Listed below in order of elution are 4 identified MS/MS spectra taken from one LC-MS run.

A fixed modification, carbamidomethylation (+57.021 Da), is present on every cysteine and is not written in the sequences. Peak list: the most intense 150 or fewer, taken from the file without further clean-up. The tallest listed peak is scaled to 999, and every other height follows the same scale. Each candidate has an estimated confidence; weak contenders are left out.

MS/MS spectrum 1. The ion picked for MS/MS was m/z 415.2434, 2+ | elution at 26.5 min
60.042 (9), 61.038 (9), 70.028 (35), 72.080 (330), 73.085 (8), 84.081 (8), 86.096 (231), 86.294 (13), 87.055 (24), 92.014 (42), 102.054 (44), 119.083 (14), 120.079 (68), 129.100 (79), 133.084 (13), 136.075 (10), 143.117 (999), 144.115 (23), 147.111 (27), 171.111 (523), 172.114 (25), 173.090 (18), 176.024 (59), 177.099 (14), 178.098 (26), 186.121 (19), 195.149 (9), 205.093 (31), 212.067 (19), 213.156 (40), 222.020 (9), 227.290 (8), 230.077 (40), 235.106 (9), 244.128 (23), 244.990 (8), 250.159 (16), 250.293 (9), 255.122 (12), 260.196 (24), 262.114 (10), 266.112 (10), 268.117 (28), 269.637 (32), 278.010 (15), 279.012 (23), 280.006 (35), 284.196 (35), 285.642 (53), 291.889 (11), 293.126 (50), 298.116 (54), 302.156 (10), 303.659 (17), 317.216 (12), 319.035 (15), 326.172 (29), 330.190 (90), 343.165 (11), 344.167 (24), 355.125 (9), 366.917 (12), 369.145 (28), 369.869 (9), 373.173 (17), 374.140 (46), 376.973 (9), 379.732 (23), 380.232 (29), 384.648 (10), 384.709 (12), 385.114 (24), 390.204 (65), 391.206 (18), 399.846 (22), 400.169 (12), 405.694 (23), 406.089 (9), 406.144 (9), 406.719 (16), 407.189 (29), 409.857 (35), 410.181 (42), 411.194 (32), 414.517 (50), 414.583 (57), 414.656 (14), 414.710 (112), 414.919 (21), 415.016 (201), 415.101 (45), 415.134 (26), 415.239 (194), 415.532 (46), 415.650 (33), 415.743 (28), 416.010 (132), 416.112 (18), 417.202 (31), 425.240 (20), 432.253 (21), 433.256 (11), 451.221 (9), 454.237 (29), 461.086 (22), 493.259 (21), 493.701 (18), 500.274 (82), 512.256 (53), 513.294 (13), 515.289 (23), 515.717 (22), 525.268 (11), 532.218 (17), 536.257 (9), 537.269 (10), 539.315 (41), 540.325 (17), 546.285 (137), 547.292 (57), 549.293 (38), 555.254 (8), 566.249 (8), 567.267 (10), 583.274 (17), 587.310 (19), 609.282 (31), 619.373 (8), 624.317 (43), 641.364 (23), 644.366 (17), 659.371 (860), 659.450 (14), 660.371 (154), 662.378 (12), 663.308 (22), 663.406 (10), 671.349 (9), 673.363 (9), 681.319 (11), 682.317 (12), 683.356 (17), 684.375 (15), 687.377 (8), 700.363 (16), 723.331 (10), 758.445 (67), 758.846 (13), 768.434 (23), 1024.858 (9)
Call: AVINDGLK 0.99
Peaks accounted for:
143.117  a2
659.371  y6
171.111  b2
72.080  immonium V
86.096  immonium L/I
415.239  parent 2+
660.371  y6 M+1
546.285  y5
330.190  y6 2+
758.445  y7
547.292  y5 M+1
230.077  int ND
284.196  b3
380.232  b4-H2O
415.743  parent 2+ M+1
147.111  y1
172.114  b2 M+1
260.196  y2
87.055  immonium N
641.364  y6-H2O
432.253  y4
317.216  y3
433.256  y4 M+1
73.085  immonium V M+1
84.081  immonium K-NH3

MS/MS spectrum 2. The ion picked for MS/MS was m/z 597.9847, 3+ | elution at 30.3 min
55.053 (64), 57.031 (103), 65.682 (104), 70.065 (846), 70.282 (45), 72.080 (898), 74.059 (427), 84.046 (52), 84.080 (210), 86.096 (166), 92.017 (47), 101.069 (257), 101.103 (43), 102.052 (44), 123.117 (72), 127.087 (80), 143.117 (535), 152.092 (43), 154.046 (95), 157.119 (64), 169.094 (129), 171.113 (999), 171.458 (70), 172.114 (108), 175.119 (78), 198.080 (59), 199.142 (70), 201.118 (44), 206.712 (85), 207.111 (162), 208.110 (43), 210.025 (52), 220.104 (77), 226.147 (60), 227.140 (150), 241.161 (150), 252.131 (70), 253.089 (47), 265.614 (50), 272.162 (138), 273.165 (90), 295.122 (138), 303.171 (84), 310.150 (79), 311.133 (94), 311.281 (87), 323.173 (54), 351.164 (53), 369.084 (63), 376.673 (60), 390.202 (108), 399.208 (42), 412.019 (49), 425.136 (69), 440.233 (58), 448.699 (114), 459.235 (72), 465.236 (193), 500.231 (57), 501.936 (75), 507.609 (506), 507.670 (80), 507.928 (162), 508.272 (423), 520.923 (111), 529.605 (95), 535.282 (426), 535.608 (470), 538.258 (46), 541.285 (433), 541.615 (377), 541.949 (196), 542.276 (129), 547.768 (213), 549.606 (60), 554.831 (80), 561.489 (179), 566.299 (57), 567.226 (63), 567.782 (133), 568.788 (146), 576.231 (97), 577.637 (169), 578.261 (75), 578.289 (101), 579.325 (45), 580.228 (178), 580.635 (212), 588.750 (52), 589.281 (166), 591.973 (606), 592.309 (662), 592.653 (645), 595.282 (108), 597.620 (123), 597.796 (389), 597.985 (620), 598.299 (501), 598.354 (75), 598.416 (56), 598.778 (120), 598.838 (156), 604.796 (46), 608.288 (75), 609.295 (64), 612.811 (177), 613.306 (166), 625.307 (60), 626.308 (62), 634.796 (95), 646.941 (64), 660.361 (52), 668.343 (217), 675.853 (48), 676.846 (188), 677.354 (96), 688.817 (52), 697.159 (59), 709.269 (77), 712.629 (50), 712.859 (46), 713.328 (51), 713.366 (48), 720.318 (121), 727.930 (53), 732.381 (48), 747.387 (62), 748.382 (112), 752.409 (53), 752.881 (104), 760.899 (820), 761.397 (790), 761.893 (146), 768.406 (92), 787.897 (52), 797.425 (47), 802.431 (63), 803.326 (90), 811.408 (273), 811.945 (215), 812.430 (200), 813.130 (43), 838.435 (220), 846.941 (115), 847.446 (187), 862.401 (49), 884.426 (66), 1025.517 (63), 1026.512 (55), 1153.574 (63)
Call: VATPAQAQEVHDELRK 0.98
Peaks accounted for:
171.113  b2
72.080  immonium V
70.065  immonium P
760.899  y13 2+
761.397  y13 2+ M+1
592.309  parent-H2O 3+ M+1
591.973  parent-H2O 3+
143.117  a2
74.059  y1 2+
811.408  y14 2+
101.069  immonium Q
838.435  y15-NH3 2+
668.343  y11-NH3 2+
84.080  immonium K-NH3
676.846  y11 2+
847.446  y15 2+ M+1
612.811  y10 2+
86.096  immonium L/I
568.788  y9-NH3 2+
761.893  y13 2+ M+2
272.162  b3
846.941  y15 2+
172.114  b2 M+1
390.202  y6-H2O 2+
1153.574  y9
1025.517  y8
440.233  y7-NH3 2+
1026.512  y8 M+1
688.817  b13 2+
660.361  y5
797.425  y6
399.208  y6 2+

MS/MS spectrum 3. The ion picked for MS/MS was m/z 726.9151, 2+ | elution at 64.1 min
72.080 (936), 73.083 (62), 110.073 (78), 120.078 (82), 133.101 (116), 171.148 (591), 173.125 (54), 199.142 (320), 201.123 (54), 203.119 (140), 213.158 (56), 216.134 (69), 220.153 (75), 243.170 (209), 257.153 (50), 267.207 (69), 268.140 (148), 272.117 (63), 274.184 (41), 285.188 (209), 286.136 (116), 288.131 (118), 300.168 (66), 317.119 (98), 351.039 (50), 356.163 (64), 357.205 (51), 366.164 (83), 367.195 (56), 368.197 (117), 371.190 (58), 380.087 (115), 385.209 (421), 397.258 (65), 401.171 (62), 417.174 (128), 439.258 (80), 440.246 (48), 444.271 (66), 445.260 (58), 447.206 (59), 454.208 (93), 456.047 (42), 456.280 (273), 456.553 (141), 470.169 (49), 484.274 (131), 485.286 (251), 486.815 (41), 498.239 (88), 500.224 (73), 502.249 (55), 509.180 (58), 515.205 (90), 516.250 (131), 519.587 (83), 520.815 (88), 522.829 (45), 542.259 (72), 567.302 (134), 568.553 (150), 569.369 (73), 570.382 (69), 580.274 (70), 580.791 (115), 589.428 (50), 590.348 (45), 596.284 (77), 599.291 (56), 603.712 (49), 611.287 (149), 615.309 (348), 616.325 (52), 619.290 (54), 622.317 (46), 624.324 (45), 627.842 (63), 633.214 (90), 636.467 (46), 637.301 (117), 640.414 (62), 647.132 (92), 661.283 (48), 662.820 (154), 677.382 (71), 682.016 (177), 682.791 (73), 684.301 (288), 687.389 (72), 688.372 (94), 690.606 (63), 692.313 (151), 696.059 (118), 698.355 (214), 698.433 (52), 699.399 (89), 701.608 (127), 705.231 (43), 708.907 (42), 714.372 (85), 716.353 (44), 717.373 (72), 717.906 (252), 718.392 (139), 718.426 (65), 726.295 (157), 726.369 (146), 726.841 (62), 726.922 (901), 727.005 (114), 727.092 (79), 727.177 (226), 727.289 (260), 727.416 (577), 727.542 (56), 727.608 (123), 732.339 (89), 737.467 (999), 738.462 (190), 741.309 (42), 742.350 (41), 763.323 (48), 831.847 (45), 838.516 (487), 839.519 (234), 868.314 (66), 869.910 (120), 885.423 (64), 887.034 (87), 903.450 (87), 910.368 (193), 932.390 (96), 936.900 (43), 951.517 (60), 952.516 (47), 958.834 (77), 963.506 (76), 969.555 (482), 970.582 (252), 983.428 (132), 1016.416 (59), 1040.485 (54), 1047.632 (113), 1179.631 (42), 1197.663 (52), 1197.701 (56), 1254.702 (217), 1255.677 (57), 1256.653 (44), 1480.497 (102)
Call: VVGDLMTPAPVVVR 0.99
Peaks accounted for:
737.467  y7
72.080  immonium V
171.148  a2
838.516  y8
969.555  y9
385.209  int VGDL
615.309  b6
199.142  b2
456.280  a5
717.906  parent-H2O 2+
485.286  y9 2+
839.519  y8 M+1
1254.702  y12
698.355  b7-H2O
718.392  parent-NH3 2+
484.274  b5
688.372  a7
963.506  b10-H2O
569.369  y5
677.382  y13 2+
627.842  y12 2+
640.414  y6
73.083  immonium V M+1
371.190  b4
367.195  int TPAP
1197.663  y11
716.353  b7
1179.631  b12
274.184  y2

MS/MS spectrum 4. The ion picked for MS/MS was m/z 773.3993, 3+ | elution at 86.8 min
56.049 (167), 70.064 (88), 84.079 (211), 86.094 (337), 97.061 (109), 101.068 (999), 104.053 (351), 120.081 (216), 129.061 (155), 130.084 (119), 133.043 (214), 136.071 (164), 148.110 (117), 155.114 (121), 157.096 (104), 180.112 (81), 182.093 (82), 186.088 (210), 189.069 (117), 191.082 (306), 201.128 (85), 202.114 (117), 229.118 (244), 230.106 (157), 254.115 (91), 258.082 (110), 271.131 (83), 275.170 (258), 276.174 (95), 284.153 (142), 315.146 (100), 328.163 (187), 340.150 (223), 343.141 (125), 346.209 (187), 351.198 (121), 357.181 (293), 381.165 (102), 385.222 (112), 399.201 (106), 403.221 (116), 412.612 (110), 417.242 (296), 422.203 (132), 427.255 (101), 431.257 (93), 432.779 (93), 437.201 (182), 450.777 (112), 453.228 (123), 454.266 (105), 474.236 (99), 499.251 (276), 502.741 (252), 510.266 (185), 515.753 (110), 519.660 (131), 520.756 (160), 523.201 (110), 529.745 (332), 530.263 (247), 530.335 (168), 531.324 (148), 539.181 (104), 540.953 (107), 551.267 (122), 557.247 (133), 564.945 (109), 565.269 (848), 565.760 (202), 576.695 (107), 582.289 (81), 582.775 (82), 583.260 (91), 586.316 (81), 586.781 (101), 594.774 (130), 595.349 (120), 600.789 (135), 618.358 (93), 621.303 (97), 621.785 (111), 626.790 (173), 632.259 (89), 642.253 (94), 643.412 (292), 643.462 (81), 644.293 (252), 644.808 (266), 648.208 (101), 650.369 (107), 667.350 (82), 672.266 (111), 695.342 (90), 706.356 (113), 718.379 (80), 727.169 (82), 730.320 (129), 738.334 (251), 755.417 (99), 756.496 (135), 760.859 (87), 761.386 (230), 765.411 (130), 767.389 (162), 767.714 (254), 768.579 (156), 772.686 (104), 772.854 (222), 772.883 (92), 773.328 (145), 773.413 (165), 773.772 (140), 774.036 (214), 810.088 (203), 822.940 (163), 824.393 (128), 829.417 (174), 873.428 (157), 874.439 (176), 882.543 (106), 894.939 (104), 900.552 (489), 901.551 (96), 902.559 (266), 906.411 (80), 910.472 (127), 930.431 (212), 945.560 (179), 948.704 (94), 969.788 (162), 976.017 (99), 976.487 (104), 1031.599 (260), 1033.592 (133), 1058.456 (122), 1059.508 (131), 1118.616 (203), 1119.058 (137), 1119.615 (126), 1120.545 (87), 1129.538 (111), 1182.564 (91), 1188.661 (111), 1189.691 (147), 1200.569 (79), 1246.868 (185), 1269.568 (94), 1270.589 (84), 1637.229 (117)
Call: SPVNTTCLGQAASMGSLLLAAGAK 0.99
Peaks accounted for:
900.552  y10
104.053  immonium M
86.094  immonium L/I
417.242  y5
643.412  y7
499.251  b5
1031.599  y11
275.170  y3
767.714  parent-NH3 3+
133.043  immonium C(cam)
930.431  b9
1118.616  y12
346.209  y4
328.163  int GQAA
530.335  y6
767.389  parent-H2O 3+
873.428  b8
756.496  y8
910.472  y19 2+
1119.615  y12 M+1
130.084  y1-NH3
450.777  y10 2+
1129.538  b11
882.543  y10-H2O
157.096  a2
901.551  y10 M+1
276.174  y3 M+1
1269.568  b13-H2O
1182.564  b12-H2O
583.260  b6-NH3
70.064  immonium P
1270.589  b13-NH3
586.316  y13-H2O 2+
582.289  b6-H2O
1200.569  b12

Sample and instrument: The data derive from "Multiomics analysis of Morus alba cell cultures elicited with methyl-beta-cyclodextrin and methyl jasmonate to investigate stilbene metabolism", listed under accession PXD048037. Organism: Morus alba. Recorded for this sample: material: suspension culture cells; extract: total protein, phenol extraction, tryptic digest; time: 72 h. For digestion, trypsin was used. The instrument in this experiment was 6550 iFunnel Q-TOF LC/MS; ions were fragmented by CID.